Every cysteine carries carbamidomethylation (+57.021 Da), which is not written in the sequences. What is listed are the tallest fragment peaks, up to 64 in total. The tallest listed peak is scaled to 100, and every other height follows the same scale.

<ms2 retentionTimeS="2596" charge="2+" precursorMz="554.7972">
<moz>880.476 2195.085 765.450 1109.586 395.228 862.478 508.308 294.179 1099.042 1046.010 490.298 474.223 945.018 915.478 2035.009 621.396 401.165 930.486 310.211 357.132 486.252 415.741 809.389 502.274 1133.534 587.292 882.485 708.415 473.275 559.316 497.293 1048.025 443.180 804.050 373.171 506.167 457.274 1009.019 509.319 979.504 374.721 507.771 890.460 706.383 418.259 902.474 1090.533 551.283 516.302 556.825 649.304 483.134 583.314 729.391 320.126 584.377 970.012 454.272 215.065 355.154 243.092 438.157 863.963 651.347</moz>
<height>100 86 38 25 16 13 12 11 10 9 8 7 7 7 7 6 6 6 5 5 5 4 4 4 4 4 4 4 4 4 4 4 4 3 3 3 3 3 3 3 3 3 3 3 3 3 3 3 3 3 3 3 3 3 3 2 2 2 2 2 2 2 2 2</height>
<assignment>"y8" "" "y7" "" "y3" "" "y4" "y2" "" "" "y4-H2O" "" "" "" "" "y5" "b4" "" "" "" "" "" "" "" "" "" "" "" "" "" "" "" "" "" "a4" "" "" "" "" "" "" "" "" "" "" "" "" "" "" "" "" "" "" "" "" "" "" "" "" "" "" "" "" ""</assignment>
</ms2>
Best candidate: DLDGSILTFK [99%]
Modified residues: none
Calculated mass: 1107.5812 Da
Intensity explained: 39%
Backbone bonds with an ion: 7 of 9
Protein match: Nucleotidyl transferase (Fjoh_0347, A5FN42)
Organism: Flavobacterium johnsoniae

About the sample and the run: The sample was taken from Flavobacterium johnsoniae. For digestion, trypsin was used. Recorded on timsTOF Pro.